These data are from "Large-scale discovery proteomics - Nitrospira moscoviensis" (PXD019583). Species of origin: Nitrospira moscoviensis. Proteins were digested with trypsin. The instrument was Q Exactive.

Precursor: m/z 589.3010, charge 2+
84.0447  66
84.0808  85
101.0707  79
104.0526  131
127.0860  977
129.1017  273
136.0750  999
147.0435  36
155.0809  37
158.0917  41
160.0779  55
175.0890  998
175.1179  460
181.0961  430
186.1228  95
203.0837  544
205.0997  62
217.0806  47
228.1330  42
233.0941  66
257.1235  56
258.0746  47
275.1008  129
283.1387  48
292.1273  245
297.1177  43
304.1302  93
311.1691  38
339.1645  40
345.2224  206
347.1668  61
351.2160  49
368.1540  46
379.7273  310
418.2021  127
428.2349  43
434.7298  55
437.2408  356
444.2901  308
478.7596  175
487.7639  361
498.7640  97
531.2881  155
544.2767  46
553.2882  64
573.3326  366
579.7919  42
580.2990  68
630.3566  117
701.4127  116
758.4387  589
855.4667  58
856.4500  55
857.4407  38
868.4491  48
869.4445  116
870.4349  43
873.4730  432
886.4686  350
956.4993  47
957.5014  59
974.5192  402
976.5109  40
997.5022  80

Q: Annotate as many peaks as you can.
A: 175.1179 y1 | 347.1668 y3 | 418.2021 y4 | 531.2881 y5 | 630.3566 y6 | 886.4686 y9 | 292.1273 b2 | 158.0917 y1-NH3 | 869.4445 y9-NH3 | 434.7298 y9-H2O++ | 997.5022 y10-NH3 | 498.7640 y10-H2O++ | 275.1008 b2-NH3 | 870.4349 b9-H2O | 580.2990 p-H2O++ | 228.1330 GAV internal | 257.1235 QGA internal | 84.0447 Q-NH3 immonium | 101.0707 Q immonium | 136.0750 Y immonium

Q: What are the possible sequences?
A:
#1 YQQGAVIAGDR (0.99)

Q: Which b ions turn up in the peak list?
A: b2.

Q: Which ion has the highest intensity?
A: That's Y immonium at m/z 136.0750, in other words the immonium ion of tyrosine.

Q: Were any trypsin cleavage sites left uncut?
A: No site was missed.